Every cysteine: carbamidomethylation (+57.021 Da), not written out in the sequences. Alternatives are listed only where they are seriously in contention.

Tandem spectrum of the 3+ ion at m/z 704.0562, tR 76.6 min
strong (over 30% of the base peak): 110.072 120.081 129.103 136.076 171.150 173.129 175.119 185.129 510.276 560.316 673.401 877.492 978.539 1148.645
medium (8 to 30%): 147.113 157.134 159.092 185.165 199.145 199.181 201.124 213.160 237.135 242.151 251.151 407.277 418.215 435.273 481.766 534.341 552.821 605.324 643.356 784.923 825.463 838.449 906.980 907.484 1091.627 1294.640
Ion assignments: 175.12 y1 +R, 560.32 y5, 673.40 y6 +L, 877.49 y8 +GF, 978.54 y9 +T, 1091.63 y10 +L, 1148.65 y11 +G, 643.36 y12++ +H, 838.45 y15++ +VYQ, 906.98 y16++ +H, 185.13 b2 +LA, 435.27 b4 +LH, 534.34 b5 +V, 825.46 b7 +YQ, 481.77 b8++ +H, 510.28 b9++ +G, 157.13 a2, 407.28 a4, 173.13 internal VT-CO, 201.12 internal VT, 237.14 internal HV, 251.15 internal LH, 110.07 immonium H, 120.08 immonium F, 136.08 immonium Y, 907.48 y16++ isotope
Top hit: LALHVYQHGLTGFLGQVTR
Reliability: 99%
Modified residues: none
Elemental formula: C97H152N28O25
Intensity explained: 75%
Bonds covered: 12 of 18
Protein: Bcl-2 homologous antagonist/killer (BAK1, Q16611)
Protein positions: 138-156
Organism: Homo sapiens
Measured neutral mass: 2109.147 Da

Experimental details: Organism of origin: Homo sapiens. Sample details: material: bladder tissue; method: LC-MS/MS, Q Exactive HF. The digest was prepared with trypsin. Ions fragmented via HCD.